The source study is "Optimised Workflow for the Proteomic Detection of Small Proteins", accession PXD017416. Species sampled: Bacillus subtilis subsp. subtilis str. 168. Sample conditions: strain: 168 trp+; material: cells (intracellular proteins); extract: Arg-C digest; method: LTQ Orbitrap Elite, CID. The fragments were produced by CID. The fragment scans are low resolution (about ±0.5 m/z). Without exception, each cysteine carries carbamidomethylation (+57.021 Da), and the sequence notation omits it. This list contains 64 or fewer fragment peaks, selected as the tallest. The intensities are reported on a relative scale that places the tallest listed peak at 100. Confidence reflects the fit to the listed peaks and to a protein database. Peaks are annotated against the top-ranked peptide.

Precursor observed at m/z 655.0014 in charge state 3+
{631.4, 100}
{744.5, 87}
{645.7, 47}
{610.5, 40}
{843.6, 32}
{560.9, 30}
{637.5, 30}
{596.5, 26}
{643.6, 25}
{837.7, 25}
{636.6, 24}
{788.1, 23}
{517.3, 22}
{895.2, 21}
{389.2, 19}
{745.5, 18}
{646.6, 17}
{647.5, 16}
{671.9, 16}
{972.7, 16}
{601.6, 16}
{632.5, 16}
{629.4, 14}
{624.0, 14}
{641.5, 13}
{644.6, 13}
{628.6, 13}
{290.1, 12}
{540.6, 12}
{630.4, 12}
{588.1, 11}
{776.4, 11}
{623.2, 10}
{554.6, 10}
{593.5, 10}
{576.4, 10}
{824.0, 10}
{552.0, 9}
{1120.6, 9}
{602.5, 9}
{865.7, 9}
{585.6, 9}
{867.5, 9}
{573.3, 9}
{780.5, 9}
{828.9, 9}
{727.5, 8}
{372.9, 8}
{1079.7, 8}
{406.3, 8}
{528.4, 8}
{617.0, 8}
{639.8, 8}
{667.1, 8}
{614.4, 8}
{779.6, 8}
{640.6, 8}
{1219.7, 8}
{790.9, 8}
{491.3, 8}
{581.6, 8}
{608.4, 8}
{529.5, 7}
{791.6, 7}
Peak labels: 290.1 (y2), 389.2 (y3), 517.3 (y4), 631.4 (y5), 744.5 (y6), 372.9 (y6²⁺), 843.6 (y7), 972.7 (y8), 491.3 (b4), 776.4 (b7), 1120.6 (b10), 560.9 (b10²⁺), 1219.7 (b11), 610.5 (b11²⁺), 667.1 (b12²⁺), 788.1 (b14²⁺), 837.7 (b15²⁺), 895.2 (b16²⁺), 614.4 (y5-NH3), 727.5 (y6-NH3), 629.4 (b6-H2O), 552.0 (b10-H2O²⁺), 601.6 (b11-H2O²⁺), 632.5 (y5 isotope), 745.5 (y6 isotope)
Proposed sequence: AKQYGVESQEVLNQVDR
Estimated probability: 0.99
Elemental formula: C83H135N25O30
Calculated mass: 1961.9807 Da
Explained intensity: 53%
Protein match: Protein YukE (yukE, C0SP85)
Protein positions: 16-32
Measured neutral mass: 1961.982 Da
Cleavage: one end was not made by the enzyme